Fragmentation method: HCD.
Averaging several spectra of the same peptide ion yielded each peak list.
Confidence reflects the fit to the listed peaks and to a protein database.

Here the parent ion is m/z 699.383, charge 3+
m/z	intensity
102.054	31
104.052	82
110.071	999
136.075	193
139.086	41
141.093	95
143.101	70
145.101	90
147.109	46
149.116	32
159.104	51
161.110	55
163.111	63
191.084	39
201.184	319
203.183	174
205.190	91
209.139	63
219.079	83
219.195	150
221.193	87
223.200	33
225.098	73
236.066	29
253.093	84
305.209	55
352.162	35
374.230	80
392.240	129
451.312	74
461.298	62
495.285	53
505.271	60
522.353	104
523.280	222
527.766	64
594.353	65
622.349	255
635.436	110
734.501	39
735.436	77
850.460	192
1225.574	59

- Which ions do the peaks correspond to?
  522.353 [y_2 +K[iTRAQ8plex]A], 635.436 [y_3 +L], 734.501 [y_4 +V], 392.240 [b_1 +[iTRAQ8plex]-S], 523.280 [b_2 +M], 622.349 [b_3 +V], 735.436 [b_4 +I], 850.460 [b_5 +D], 1225.574 [b_8 +MED], 505.271 [b_2-H2O], 495.285 [a_2], 594.353 [a_3], 225.098 [int. DH-CO], 253.093 [int. DH], 352.162 [int. DHV], 102.054 [Imm-E], 104.052 [Imm-M], 110.071 [Imm-H], 305.209 [whole tag]

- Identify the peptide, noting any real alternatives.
    [iTRAQ8plex]-SMVIDMEDHVLK[iTRAQ8plex]A (99%)

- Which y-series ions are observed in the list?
  y2, y3 and y4.

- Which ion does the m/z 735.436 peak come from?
  m/z 735.436 is labelled b_4, which refers to the first 4 residues (SMVI), charge 1+.